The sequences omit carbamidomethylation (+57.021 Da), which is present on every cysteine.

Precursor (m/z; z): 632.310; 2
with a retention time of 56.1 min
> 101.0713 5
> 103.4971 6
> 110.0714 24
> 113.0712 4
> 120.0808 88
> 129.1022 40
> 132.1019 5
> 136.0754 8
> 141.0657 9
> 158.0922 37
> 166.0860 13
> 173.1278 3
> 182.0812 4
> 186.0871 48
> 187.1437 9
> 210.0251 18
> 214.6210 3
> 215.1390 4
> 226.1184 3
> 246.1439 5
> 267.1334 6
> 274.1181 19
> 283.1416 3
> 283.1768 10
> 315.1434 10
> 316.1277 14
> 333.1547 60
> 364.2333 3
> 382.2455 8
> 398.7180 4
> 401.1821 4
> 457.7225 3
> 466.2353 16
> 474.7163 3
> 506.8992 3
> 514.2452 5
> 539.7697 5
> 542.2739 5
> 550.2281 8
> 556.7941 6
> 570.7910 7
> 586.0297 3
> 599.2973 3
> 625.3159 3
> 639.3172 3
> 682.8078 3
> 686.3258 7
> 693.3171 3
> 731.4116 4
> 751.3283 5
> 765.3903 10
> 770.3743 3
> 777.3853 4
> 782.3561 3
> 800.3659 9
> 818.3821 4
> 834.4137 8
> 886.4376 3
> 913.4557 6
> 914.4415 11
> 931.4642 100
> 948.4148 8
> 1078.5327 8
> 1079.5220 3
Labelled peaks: y9 (931.4642); imm(F) (120.0808); b3 (333.1547); b2 (186.0871); a2 (158.0922); b3-NH3 (316.1277); y9-NH3 (914.4415); b3-H2O (315.1434); internal PGK (283.1768); y8 (834.4137); y10 (1078.5327); internal PGKV (382.2455); y5 (550.2281); y9-H2O (913.4557); y1 (132.1019); internal PGKVC (542.2739); y2 (246.1439); y10 2+ (539.7697); y7 (777.3853); y9-NH3 2+ (457.7225); internal PGKVCG (599.2973)
Proposed peptide: NAFPGKVCGSNL (prob. 0.99)
Mods: only the fixed ones; Molecular formula: C54H86N16O17S; Monoisotopic mass: 1262.6078 Da; Backbone bonds with an ion: 7 of 11; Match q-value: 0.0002; From protein: Myelin proteolipid protein (PLP1, P60201); Position in protein: 213-224; Residues the ladder does not order: N1-A2, K6-V7, C8-S10

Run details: The sample comes from Homo sapiens. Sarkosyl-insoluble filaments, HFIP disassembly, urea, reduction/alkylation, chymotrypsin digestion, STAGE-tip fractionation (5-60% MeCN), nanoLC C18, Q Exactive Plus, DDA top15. Sample details: material: prefrontal cortex, sarkosyl-insoluble filament extract; clinical group: FTLD-TDP type C; extract: sarkosyl-insoluble, chymotrypsin digest; fraction: 4. Protease used: chymotrypsin. How were the spectra acquired? On Q Exactive Plus, using HCD.